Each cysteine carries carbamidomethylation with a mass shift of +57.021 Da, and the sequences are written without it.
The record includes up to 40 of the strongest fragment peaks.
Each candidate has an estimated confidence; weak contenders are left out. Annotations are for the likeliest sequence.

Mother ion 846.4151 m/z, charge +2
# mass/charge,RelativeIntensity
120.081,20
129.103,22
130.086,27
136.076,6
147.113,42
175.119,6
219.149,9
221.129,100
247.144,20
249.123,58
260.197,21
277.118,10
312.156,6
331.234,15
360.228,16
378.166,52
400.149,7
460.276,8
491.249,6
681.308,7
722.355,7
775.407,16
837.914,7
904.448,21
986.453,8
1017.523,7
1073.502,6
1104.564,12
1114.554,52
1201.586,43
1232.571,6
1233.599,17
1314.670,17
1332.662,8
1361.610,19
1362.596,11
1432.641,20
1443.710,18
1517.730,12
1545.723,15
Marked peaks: no assignments
Interpretation: unknown

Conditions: The biological material was derived from Phormidium sp. OSCR. Sample details: material: cell pellet; treatment: 13C-bicarbonate (2% 13C); setting: stirred photobioreactor, 16:8 h light:dark. Peptides were produced with trypsin as the protease. Acquisition: HCD on Q Exactive.